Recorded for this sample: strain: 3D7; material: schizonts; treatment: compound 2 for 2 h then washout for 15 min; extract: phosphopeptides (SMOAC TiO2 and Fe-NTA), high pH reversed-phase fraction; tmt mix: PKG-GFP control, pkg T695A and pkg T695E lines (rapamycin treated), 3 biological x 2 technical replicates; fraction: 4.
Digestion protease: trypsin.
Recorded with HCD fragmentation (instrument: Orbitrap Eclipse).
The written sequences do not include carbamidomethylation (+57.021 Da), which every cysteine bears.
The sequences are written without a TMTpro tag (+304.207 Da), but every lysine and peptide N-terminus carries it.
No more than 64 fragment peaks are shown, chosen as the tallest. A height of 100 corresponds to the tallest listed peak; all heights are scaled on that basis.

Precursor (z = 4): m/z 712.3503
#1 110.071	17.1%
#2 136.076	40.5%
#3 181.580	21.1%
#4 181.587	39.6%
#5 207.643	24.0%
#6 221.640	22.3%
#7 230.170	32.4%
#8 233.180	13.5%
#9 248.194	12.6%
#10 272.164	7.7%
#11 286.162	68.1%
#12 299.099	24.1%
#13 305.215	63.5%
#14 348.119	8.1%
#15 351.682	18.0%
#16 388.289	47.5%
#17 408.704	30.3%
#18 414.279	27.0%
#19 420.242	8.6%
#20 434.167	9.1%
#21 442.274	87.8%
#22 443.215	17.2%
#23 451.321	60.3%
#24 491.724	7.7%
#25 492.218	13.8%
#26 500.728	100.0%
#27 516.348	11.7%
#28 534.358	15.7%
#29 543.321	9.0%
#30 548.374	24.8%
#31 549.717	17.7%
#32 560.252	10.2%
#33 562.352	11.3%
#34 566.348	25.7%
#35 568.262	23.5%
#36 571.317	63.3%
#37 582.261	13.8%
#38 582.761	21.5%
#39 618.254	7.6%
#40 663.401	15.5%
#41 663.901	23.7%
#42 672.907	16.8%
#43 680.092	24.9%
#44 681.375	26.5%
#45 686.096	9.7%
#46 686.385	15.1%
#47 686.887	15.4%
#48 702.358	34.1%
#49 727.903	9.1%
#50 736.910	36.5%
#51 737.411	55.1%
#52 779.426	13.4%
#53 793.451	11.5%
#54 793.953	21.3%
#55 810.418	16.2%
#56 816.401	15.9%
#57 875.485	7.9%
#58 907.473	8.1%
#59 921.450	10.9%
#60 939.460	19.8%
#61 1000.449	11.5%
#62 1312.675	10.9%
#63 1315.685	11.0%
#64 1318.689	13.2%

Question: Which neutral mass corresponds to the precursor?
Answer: Neutral mass = 4 × (m/z − 1.00728) = 2845.372 Da.

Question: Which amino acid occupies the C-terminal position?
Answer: K, lysine.

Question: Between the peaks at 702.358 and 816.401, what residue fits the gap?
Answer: The spacing of 114.043 matches asparagine (N), whose residue mass is 114.043.

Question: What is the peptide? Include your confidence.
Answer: HEMNS[+79.9663]DYITKEEDDK - high, 99%

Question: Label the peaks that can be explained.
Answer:
  110.07 imm. H
  136.08 imm. Y
  221.64 b1++
  286.16 b2++
  305.22 tag ion
  351.68 b3++
  408.70 b4++
  414.28 a1
  442.27 b1
  443.22 b5-H3PO4++
  451.32 y1
  500.73 b6-H3PO4++
  516.35 internal TK-H2O
  534.36 internal TK
  543.32 a2
  549.72 b6++
  562.35 internal KE
  566.35 y2
  571.32 b2
  582.26 b7-H3PO4++
  663.40 internal TKE
  681.38 y3
  686.39 y6++
  686.89 y6++ isotope
  702.36 b3
  727.90 y7-H2O++
  736.91 y7++
  737.41 y7++ isotope
  793.45 y8++
  793.95 y8++ isotope
  810.42 y4
  816.40 b4
  921.45 y5-H2O
  939.46 y5
  1000.45 b6-H3PO4

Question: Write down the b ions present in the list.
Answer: b1, b2, b3, b4 and b6.

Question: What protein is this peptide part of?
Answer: Uncharacterized protein (PF3D7_1014900, Q8IJP6), residues 372 to 386.